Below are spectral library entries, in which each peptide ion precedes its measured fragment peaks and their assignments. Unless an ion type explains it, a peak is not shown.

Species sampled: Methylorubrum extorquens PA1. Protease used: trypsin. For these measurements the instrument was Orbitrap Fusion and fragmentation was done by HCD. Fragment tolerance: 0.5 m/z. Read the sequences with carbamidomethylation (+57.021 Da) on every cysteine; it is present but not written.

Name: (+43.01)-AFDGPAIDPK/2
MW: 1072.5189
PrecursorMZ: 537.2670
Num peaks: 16
115.25 15 b1
120.16 95 imm F
226.16 12 y2-18
244.12 100 y2
262.17 10 b2
359.11 16 y3 or b3-18
434.14 10 b4
454.29 8 y4-18
472.31 9 y4
531.19 8 b5
640.41 29 y6
641.32 11 y6 13C
697.48 46 y7
698.58 11 y7 13C
812.51 21 y8
959.54 8 y9
Certainty: probable, 90%